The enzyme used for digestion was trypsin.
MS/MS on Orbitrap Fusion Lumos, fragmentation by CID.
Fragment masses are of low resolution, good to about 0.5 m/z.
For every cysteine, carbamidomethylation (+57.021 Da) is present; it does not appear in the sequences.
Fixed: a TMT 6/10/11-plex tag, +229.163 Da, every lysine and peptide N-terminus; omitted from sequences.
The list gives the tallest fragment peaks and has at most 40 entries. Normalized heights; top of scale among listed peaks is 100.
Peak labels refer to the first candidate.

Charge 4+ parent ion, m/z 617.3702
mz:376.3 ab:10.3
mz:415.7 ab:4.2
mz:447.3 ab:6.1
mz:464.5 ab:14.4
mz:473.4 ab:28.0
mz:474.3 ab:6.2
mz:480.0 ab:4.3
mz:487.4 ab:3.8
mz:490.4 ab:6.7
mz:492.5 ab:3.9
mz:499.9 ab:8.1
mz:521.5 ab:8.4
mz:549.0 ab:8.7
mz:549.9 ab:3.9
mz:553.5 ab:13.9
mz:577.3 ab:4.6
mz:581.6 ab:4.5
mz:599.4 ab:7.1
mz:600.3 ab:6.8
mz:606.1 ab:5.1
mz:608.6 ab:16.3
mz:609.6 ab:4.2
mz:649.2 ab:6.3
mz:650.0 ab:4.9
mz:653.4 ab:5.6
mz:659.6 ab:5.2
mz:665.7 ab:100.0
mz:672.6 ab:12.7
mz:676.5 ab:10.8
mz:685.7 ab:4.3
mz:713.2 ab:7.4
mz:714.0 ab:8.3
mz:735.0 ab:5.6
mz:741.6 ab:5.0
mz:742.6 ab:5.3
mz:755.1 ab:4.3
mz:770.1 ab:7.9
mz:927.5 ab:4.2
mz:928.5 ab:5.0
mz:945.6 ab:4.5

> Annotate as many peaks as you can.
y1+ 376.3
y2+ 473.4
y5++ 553.5
y8++ 735.0
b5+ 741.6
b7+ 927.5
b7++ 464.5
b8++ 499.9
b12++ 755.1
b14+++ 665.7
b11-H2O++ 672.6
y2+ isotope 474.3

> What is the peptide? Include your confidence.
VDIIADAAYSIFQKPK
Confidence in the match: confident

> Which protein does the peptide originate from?
Hydroxysteroid dehydrogenase-like protein 2 (HSDL2, Q6YN16), residues 221 to 236.

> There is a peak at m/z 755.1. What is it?
Ion b12++ is the peak at m/z 755.1: the first 12 residues (VDIIADAAYSIF), charge 2+.